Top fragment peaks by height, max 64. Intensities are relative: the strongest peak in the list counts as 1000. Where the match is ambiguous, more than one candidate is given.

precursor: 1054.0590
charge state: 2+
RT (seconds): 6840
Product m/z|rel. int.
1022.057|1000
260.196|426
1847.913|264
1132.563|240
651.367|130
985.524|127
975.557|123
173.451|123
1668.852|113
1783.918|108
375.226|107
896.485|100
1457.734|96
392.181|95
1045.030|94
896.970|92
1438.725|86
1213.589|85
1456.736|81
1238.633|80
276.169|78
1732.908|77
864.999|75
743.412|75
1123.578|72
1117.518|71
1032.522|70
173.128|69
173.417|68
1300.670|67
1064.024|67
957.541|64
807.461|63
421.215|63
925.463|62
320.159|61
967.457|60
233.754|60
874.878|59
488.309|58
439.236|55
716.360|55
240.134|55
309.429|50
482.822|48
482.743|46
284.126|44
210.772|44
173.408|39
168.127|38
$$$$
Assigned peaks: 260.196 is y2, 375.226 is y3, 488.309 is y4, 651.367 is y5, 807.461 is y7, 975.557 is y9, 896.485 is y16^2, 743.412 is b7, 985.524 is b9, 1132.563 is b10, 1300.670 is b12, 1456.736 is b14, 1732.908 is b16, 1847.913 is b17, 957.541 is y9-H2O, 1438.725 is b14-H2O, 1783.918 is b17-CH4SO, 173.128 is a2, 1022.057 is parent-CH4SO^2, 320.159 is int GVY, 392.181 is int YID, 1457.734 is b14 isotope
Candidate: TVDALSRLEM[Oxidation]PAGVYIDIK (prob. 99%)
Elemental formula: C93H155N23O30S
Error: +0.2 ppm
Bond coverage: 9 of 18
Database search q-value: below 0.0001
Protein match: Small ribosomal subunit protein uS10 (rpsJ, A0A3E2V8E0)
Residues: 83-101
Measured neutral mass: 2106.103 Da
Stretches of unproven order: T1-D3, A4-R7, L8-E9, P11-A12, G13-V14, I18-K19

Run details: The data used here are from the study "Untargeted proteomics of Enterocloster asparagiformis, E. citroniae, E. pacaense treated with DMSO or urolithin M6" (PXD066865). The sample: material: cell lysate; treatment: vehicle (DMSO); time: 4 h. Digestion of the proteins employed trypsin. Acquisition instrument: Orbitrap Fusion.